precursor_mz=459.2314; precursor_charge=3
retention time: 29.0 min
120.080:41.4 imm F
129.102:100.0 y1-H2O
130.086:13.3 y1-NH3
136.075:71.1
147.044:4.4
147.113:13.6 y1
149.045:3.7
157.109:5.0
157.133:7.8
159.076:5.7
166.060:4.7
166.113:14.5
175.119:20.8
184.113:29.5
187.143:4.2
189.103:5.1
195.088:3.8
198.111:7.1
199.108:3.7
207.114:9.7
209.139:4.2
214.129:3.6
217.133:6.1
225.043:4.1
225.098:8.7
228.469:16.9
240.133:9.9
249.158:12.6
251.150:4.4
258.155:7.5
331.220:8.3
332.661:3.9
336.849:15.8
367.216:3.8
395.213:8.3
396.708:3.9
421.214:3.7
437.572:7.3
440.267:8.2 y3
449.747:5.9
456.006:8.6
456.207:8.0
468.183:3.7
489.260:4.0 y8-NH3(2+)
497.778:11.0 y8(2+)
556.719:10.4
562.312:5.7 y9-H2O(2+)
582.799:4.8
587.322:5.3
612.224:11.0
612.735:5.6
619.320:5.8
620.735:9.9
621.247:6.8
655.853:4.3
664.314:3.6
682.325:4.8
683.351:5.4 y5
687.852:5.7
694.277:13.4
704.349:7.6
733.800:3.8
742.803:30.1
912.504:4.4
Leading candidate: M(+15.99)SFPTLQDHRK, very likely, 90%
Modifications: oxidation on M1; Calculated monoisotopic mass: 1374.6714 Da; Precursor error: +0.7 ppm; Explained intensity: 29%; Bonds covered: 4 of 10; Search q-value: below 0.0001; Protein match: Zinc finger and BTB domain-containing protein 40 (ZBTB40, Q9NUA8); Residues: 957-967

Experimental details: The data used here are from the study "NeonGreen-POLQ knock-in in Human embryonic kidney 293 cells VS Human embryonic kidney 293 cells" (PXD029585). The sample derives from Homo sapiens. Sample details: strain: HEK-293T; material: nuclear extract; extract: mNeonGreen-Trap immunoprecipitation. Protein digestion was performed with trypsin. Acquisition details: instrument Orbitrap Exploris 480, fragmentation HCD.